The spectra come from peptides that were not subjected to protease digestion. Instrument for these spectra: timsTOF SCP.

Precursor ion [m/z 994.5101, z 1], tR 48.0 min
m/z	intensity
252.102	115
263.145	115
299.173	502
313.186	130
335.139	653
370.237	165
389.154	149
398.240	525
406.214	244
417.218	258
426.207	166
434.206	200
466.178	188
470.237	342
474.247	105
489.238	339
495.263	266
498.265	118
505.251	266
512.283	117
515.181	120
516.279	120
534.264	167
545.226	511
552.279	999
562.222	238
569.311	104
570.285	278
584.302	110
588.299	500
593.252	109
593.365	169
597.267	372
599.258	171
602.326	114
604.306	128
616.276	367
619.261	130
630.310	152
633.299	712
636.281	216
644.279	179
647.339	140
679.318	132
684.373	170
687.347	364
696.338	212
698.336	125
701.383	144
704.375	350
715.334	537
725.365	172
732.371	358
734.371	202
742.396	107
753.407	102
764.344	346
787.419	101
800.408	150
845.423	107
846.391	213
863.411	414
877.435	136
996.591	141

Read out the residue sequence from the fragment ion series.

At charge 1+, a precursor m/z of 994.5101 gives a neutral mass of 993.503 Da.

y series | from C-terminus | start H2O + H+ (19.018):
y2 263.145: +244.127 = maybe F + P, or L/I + M; order not shown
y3 426.207: +163.062 = Y
y5 597.267: +171.060 = maybe G + N; order not shown
y6 696.338: +99.071 = V
Delta mass, final y ion to intact peptide (MH+): 298.17 = a stretch of undetermined residues

b ladder from the N-terminus, baseline proton = 1.007:
b 299.173: +298.166 = a stretch of undetermined residues
b 398.240: +99.067 = V
b 512.283: +114.043 = N
b 569.311: +57.028 = G
b 732.371: +163.060 = Y
b 863.411: +131.040 = M
Gap from the last b ion to MH+ - H2O: 113.09 = L/I

Putting the steps together: [298.166 Da]VNGYML. This is not a full sequence. L stands for leucine or isoleucine, which have the same mass.

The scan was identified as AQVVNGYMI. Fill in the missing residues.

298.166: AQV, 298.164 by calculation
Whole peptide: calculated 993.495 Da, measured 993.503.

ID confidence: firm
Fragment matches: b6-NH3+ = 552.279, int(NGY) = 335.139, b7-NH3+ = 715.334, b4+ = 398.240, b3+ = 299.173, b8+ = 863.411, y5+ = 597.267, b7+ = 732.371, a7+ = 704.375, b5-NH3+ = 495.263, b8-NH3+ = 846.391, y6+ = 696.338, int(VNGY) = 434.206, int(NGYM) = 466.178, y3+ = 426.207, y6-NH3+ = 679.318, int(VVN) = 313.186, b5+ = 512.283, y2+ = 263.145, b6+ = 569.311